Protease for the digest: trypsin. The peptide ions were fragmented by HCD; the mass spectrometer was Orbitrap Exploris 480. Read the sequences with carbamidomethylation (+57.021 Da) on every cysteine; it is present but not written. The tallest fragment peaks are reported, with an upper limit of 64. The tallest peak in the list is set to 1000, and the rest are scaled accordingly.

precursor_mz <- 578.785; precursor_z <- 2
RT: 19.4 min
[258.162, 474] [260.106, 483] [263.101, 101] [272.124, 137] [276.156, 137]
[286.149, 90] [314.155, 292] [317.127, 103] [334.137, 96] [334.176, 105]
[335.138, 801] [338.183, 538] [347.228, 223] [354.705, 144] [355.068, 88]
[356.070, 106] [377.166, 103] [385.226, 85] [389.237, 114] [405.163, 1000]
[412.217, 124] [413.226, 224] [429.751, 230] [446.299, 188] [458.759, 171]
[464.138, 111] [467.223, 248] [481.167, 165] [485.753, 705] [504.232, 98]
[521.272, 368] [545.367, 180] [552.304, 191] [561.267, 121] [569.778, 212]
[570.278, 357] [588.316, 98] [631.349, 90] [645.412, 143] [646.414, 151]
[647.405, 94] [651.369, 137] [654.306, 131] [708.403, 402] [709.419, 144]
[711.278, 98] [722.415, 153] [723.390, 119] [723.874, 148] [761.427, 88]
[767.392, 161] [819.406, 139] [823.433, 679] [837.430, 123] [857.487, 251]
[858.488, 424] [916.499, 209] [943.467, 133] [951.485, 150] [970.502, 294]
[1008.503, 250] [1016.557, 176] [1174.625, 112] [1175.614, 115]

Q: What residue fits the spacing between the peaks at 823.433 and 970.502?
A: The gap is 147.069, which matches phenylalanine (F), residue mass 147.068.

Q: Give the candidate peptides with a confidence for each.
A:
1. DAFDKLEYR (prob. 0.99)

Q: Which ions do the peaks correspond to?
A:
m/z 338.183: y2
m/z 467.223: y3
m/z 708.403: y5
m/z 354.705: y5^2
m/z 823.433: y6
m/z 412.217: y6^2
m/z 970.502: y7
m/z 485.753: y7^2
m/z 521.272: y8^2
m/z 334.137: b3
m/z 569.778: prec-H2O^2
m/z 570.278: prec-NH3^2

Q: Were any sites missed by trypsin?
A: 1 missed, following K5.

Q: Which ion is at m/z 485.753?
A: Ion: y7^2. m/z: 485.753. Corresponds to the last 7 residues (FDKLEYR), charge 2+.